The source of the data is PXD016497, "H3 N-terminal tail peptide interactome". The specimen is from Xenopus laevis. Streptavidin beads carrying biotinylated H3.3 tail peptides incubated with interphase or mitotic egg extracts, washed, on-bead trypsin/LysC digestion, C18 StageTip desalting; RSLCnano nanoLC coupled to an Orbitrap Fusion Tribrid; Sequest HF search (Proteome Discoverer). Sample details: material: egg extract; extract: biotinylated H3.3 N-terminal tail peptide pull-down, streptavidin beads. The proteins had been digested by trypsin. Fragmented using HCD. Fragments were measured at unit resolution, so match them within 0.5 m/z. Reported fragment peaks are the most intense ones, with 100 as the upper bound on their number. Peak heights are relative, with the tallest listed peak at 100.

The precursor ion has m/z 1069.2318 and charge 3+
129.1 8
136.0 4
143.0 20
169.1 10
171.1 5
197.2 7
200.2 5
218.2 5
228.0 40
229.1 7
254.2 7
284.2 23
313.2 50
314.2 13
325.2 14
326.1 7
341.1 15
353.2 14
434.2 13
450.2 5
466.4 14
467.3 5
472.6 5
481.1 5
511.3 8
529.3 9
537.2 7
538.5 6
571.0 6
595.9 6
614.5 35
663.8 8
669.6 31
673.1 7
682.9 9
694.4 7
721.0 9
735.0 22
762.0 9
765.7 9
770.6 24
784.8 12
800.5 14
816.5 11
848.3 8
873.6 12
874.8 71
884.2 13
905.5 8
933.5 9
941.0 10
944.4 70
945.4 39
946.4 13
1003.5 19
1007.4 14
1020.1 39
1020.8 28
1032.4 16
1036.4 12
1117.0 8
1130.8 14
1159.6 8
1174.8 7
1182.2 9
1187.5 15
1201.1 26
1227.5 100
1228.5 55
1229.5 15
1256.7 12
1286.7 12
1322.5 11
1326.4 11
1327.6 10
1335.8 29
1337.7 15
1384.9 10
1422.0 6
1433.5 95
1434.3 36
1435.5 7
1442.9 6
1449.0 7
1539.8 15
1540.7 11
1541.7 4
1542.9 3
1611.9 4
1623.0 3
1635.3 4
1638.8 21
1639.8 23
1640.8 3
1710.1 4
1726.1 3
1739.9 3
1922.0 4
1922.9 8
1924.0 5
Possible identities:
1. LGGIPVGVIAVETRSVEMAVPADPANLDSEAK, 0.90
PTMs: none
Molecular formula: C139H233N37O47S
Theoretical neutral mass: 3204.6700 Da
Cleavages seen: 10 of 31
Neutral mass: 3204.674 Da
Labelled peaks:
129.1  y1-H2O
143.0  a2
171.1  b2
218.2  y2
228.0  b3
313.2  a4
341.1  b4
434.2  y4
472.6  y9 2+
537.2  b6
614.5  y12 2+
663.8  y13 2+
941.0  b19 2+
944.4  y9
945.4  y9 isotope
1227.5  y12
1228.5  y12 isotope
1326.4  y13 or y26-H2O 2+
1384.9  y27 2+
1433.5  y28 2+